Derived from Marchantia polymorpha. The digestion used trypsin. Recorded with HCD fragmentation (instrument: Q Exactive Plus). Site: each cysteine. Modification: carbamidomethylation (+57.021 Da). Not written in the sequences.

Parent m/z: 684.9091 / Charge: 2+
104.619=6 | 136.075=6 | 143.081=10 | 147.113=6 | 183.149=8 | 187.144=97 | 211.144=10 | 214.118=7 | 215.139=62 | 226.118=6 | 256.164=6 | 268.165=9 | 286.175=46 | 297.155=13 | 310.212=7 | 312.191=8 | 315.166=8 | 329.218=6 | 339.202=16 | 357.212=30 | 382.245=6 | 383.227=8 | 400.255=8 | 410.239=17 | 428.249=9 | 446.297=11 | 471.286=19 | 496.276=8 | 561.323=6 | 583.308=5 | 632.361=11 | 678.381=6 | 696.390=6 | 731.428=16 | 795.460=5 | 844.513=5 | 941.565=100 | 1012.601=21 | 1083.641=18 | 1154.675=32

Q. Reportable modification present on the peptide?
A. No, none.

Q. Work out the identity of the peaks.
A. 147.113: y1; 446.297: y4; 561.323: y5; 632.361: y6; 731.428: y7; 844.513: y8; 941.565: y9; 471.286: y9^2+; 1012.601: y10; 1083.641: y11; 1154.675: y12; 215.139: b2; 286.175: b3; 357.212: b4; 428.249: b5; 268.165: b3-18; 339.202: b4-18; 410.239: b5-18; 187.144: a2; 329.218: a4; 400.255: a5; 143.081: internal AA; 183.149: internal PI-28; 211.144: internal PI; 214.118: internal AAA; 256.164: internal LAA; 310.212: internal PIV; 496.276: internal PIVAD; 583.308: internal PIVADS

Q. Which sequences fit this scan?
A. TLAAAPIVADSLVK
Estimated confidence: 0.99
Next best: none found

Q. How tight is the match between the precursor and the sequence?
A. The m/z calculates to 684.9085, so the error is +0.9 ppm.

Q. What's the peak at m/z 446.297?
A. Ion: y4. m/z: 446.297. Corresponds to the last 4 residues (SLVK), charge 1+.